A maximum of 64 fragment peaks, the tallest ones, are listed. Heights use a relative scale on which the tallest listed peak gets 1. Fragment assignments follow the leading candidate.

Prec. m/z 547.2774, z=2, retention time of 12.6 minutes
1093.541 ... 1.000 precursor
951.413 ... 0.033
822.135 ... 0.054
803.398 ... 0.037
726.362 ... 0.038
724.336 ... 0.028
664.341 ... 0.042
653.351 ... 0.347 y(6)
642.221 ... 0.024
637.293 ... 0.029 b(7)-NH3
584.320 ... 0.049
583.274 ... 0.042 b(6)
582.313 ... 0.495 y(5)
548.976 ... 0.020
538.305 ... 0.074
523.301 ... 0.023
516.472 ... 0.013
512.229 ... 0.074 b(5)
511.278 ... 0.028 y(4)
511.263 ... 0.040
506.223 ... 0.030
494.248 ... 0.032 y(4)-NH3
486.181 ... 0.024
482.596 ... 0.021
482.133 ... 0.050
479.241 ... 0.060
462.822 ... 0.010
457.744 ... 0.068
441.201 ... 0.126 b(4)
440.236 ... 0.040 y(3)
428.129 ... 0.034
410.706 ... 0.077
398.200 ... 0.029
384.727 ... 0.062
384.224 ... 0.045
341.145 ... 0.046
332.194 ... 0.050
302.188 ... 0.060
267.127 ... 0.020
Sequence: (pyro)-QTDLAAAHQR [highly likely, 90%]
PTMs: cyclisation to pyroglutamate on the N-terminus
Backbone bonds with an ion: 4 of 9
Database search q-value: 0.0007
From protein: Uncharacterized protein (CHLRE_10g434200v5, A8IAV8)
Protein's organism: Chlamydomonas reinhardtii
Residues the ladder does not order: Q1-L4, H8-R10

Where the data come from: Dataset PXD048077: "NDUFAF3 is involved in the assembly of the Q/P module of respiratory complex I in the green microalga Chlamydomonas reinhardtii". The sample comes from Chlamydomonas reinhardtii. Proteins were proteolysed with trypsin. For these measurements the instrument was Q Exactive.